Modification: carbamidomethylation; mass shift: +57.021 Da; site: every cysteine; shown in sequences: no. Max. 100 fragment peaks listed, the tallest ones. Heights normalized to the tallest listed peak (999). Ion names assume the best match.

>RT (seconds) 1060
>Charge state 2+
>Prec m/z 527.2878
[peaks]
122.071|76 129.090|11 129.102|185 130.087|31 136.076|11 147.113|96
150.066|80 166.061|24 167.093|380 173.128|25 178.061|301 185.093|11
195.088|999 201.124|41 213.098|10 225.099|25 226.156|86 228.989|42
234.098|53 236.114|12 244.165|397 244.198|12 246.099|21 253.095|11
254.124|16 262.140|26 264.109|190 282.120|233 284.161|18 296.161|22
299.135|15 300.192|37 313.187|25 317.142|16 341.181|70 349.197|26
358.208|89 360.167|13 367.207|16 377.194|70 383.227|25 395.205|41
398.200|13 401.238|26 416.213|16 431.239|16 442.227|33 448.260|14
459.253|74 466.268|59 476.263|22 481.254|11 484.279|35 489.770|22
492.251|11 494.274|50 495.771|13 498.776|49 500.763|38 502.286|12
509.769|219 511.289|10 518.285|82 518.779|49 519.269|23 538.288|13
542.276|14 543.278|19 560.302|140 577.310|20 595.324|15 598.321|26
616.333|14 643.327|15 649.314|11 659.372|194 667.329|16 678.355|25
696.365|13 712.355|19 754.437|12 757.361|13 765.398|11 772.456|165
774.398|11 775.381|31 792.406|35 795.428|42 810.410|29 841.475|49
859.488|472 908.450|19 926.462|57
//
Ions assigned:
147.113  y1 +K
244.165  y2 +P
358.208  y3 +N
459.253  y4 +T
560.302  y5 +T
659.372  y6 +V
772.456  y7 +I
859.488  y8 +S
498.776  y9++ +H
195.088  b2 +GH
282.120  b3 +S
395.205  b4 +I
494.274  b5 +V
595.324  b6 +T
696.365  b7 +T
810.410  b8 +N
129.102  y1-H2O
130.087  y1-NH3
226.156  y2-H2O
341.181  y3-NH3
442.227  y4-NH3
543.278  y5-NH3
841.475  y8-H2O
489.770  y9-H2O++
264.109  b3-H2O
377.194  b4-H2O
476.263  b5-H2O
577.310  b6-H2O
678.355  b7-H2O
792.406  b8-H2O
167.093  a2
254.124  a3
367.207  a4
518.285  parent-H2O++
518.779  parent-NH3++
173.128  internal SI-CO
201.124  internal SI
225.099  internal HS
300.192  internal SIV
401.238  internal SIVT
416.213  internal VTTN
Top hit: GHSIVTTNPK
ID confidence: high
PTMs: none | Formula: C45H76N14O15 | Monoisotopic mass: 1052.5615 Da | Precursor error: -0.4 ppm | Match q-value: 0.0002 | Measured neutral mass: 1052.561 Da

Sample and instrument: Sample details: organism: Metallosphaera javensis and Candidatus Micrarchaeota ARM-1; material: whole cells; treatment: co-culture with symbiont ARM-1. Proteins were subjected to digestion with trypsin. Instrument: Orbitrap Exploris 480; fragmentation: HCD.